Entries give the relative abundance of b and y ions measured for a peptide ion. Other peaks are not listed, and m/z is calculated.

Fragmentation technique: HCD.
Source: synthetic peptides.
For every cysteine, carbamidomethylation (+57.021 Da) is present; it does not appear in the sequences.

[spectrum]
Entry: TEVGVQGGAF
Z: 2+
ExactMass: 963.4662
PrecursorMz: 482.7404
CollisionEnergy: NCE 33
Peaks
166.086,1000 = y1
231.098,500 = b2
237.123,110 = y2
330.166,53 = b3
387.187,95 = b4
486.256,75 = b5
799.394,33 = b9

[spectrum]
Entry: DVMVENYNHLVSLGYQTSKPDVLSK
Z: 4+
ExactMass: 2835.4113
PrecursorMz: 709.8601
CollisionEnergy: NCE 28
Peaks
147.113,168 = y1
215.103,986 = b2
234.145,196 = y2
346.143,403 = b3
347.229,56 = y3
445.212,81 = b4
446.297,65 = y4
658.377,253 = y6
717.048,72 = y19(3+)
755.062,361 = y20(3+)
761.909,255 = y14(2+)
798.076,1000 = y21(3+)
811.443,179 = y15(2+)
831.099,847 = y22(3+)
873.504,136 = y8
874.779,956 = y23(3+)
936.515,87 = y17(2+)
974.552,177 = y9
1196.611,77 = y21(2+)

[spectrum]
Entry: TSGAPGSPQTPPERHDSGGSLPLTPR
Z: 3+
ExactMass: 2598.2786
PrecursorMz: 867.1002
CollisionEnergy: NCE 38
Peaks
175.119,138 = y1
189.087,136 = b2
246.108,497 = b3
272.172,262 = y2
317.146,75 = b4
373.219,47 = y3
583.356,257 = y5
696.871,123 = y13(2+)
809.918,131 = y15(2+)
840.494,48 = y8
858.445,1000 = y16(2+)
897.515,66 = y9
908.969,247 = y17(2+)
972.998,139 = y18(2+)
984.547,411 = y10
1021.524,472 = y19(2+)
1093.551,147 = y21(2+)
1099.574,110 = y11
1142.078,511 = y22(2+)
1236.633,152 = y12